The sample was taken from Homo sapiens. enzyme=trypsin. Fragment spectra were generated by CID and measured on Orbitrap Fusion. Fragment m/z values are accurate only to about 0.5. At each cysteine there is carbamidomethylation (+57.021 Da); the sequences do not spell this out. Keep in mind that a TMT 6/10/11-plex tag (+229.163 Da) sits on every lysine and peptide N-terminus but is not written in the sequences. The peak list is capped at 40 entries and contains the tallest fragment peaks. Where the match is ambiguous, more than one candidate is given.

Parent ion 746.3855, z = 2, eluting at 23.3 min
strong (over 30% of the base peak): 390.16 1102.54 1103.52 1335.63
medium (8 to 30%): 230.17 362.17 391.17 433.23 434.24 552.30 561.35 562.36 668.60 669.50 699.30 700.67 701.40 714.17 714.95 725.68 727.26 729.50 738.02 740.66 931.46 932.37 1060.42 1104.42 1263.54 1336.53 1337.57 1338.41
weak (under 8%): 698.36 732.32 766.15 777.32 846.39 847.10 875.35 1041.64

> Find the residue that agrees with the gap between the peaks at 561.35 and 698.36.
The interval measures 137.01 and matches histidine (H), residue mass 137.06.

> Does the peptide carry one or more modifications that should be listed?
None to report.

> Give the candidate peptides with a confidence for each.
CPCFHQGK
P(correct): 0.95

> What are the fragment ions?
362.17 a1, 390.16 b1, 433.23 y2, 434.24 y2 isotope, 561.35 y3, 698.36 y4, 777.32 b4-NH3, 931.46 b5, 1041.64 b6-H2O, 1102.54 y7

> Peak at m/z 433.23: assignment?
Peak m/z 433.23 -> y2: the last 2 residues (GK), charge 1+.

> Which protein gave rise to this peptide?
von Willebrand factor (VWF, P04275), residues 827 to 834.